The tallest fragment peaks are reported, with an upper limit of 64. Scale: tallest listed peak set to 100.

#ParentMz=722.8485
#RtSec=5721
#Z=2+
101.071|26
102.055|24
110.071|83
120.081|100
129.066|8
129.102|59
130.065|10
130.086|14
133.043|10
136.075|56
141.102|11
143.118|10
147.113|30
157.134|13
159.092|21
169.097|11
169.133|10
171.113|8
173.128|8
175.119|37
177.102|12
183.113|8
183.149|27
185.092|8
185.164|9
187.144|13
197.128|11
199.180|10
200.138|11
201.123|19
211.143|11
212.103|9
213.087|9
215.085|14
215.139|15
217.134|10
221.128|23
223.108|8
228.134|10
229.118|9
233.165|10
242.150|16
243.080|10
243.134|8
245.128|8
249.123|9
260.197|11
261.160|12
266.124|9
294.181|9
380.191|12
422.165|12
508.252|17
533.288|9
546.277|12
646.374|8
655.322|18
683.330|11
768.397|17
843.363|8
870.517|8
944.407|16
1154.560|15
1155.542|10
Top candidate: C(+39.99)VNQWQLSGELK 0.40
Assigned peaks: 129.102 y1-H2O, 147.113 y1, 101.071 imm Q, 102.055 imm E, 159.092 imm W, 130.086 y1-NH3, 215.085 a2, 260.197 y2, 243.080 b2, 533.288 y5, 646.374 y6

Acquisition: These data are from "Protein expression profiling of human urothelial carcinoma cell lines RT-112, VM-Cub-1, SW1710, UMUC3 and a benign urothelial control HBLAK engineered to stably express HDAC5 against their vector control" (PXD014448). The biological material was derived from Homo sapiens. Peptides were generated by digestion with trypsin. Acquired on Q Exactive with HCD.